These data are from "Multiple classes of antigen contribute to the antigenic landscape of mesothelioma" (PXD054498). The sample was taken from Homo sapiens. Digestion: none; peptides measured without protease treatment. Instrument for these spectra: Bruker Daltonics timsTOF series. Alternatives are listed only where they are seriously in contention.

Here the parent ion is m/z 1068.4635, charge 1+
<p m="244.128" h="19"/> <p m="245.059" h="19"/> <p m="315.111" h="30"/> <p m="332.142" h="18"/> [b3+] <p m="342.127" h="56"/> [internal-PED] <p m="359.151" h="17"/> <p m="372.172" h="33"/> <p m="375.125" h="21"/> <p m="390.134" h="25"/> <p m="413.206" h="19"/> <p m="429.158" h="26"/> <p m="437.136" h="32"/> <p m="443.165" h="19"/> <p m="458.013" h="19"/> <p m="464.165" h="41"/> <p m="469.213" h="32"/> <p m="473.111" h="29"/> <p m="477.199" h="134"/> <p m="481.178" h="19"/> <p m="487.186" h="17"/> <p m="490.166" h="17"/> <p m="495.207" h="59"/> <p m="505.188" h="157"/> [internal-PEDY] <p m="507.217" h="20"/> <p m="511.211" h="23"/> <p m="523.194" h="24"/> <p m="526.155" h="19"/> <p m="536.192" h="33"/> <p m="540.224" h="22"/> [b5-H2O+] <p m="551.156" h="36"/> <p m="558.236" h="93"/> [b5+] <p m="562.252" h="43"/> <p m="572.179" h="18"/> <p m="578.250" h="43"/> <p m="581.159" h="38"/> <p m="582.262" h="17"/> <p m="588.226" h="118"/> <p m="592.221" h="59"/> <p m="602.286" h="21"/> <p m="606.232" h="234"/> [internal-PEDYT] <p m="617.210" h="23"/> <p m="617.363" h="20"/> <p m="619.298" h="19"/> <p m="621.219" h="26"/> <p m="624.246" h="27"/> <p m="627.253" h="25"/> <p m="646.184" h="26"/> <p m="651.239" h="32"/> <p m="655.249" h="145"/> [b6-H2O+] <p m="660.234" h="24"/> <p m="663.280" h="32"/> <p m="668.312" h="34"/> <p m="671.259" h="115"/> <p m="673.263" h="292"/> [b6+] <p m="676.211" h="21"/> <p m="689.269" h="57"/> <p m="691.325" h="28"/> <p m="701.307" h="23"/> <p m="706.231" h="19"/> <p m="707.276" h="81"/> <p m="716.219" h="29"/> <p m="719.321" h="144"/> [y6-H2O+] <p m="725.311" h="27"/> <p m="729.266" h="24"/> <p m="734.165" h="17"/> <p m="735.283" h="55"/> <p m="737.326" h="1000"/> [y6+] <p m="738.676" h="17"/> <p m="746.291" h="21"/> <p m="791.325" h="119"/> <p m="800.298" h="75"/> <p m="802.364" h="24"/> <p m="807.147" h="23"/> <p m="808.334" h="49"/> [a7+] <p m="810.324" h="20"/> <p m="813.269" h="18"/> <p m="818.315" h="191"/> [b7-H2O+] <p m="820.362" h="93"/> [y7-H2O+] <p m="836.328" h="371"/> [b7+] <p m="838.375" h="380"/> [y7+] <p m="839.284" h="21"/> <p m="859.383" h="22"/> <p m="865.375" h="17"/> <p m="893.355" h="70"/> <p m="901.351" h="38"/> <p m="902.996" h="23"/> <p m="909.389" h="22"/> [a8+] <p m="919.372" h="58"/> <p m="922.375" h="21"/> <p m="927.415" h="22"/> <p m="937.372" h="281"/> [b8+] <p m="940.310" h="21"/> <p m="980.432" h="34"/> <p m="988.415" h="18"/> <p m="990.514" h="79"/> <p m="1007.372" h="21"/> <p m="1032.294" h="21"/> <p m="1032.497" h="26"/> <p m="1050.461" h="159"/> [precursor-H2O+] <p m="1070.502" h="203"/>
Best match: TETPEDYTL
How sure: tentative, 50%
Lower-ranked matches: TETPEDYTI, tentative, 50%